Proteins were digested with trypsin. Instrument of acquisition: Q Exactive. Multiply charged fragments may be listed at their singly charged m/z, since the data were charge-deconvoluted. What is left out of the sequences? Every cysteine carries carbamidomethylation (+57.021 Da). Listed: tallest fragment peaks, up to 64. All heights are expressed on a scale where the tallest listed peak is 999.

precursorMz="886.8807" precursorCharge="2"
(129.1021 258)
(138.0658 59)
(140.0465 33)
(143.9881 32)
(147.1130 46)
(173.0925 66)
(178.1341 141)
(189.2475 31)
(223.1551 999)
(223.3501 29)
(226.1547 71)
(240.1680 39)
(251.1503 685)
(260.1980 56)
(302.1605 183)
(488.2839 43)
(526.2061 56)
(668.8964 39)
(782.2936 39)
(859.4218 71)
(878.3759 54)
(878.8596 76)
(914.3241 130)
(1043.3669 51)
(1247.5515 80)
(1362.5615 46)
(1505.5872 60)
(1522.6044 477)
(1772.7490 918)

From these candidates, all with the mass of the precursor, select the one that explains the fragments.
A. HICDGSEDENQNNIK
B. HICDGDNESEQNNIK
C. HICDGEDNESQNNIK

The answer is A. Count of matched b and y ions: 11 for A, 8 for B and 8 for C.

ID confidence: confident, 99%
Assignments: 147.1130 (y1) | 260.1980 (y2) | 488.2839 (y4) | 859.4218 (y7) | 1247.5515 (y11) | 1362.5615 (y12) | 1522.6044 (y13) | 251.1503 (b2) | 526.2061 (b4) | 914.3241 (b8) | 1043.3669 (b9) | 129.1021 (y1-18) | 1505.5872 (y13-17) | 223.1551 (a2) | 878.3759 (p-17^2) | 1772.7490 (p)